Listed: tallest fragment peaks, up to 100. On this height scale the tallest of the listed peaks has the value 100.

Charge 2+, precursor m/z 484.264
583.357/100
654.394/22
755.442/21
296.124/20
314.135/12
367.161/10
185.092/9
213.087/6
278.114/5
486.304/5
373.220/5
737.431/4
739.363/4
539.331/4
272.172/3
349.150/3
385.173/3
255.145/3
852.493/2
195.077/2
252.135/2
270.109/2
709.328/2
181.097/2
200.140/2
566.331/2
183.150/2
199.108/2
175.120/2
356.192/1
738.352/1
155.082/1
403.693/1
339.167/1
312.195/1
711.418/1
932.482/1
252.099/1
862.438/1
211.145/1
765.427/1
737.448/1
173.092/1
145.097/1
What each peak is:
y1 +R: 175.120
y2 +P: 272.172
y3 +T: 373.220
y4 +I: 486.304
y5 +P: 583.357
y6 +A: 654.394
y7 +T: 755.442
y8 +P: 852.493
b2 +DP: 213.087
b3 +T: 314.135
b4 +A: 385.173
y2-NH3: 255.145
y3-NH3: 356.192
y5-NH3: 566.331
y7-H2O: 737.431
b2-H2O: 195.077
b3-H2O: 296.124
b4-H2O: 367.161
a2: 185.092
TA-CO internal: 145.097
TA-H2O internal: 155.082
TA internal: 173.092
PT-H2O internal: 181.097
PI-CO internal: 183.150
PT internal: 199.108
PI internal: 211.145
Potential peptides:
1. DPTAPITPR [99%]
Mods: none; Molecular formula: C42H70N12O14; Calculated monoisotopic mass: 966.5134 Da; Intensity explained: 87%; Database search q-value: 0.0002; Source protein: Alpha-1,4 glucan phosphorylase (LOC113497652, A0A7E5VXW0); Residues: 593-601; Protein's organism: Trichoplusia ni; Precursor neutral mass: 966.513 Da

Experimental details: The study's record names Spodoptera frugiperda and Trichoplusia ni. Recorded for this sample: strain: High Five; material: cells; extract: tryptic peptides, high pH reversed-phase prefractionated; method: MaxQuant Andromeda peak list, HCD FTMS. The peptides result from digestion with trypsin. Peaks come from MaxQuant's processed lists, in which most multiply charged fragments are given as 1+.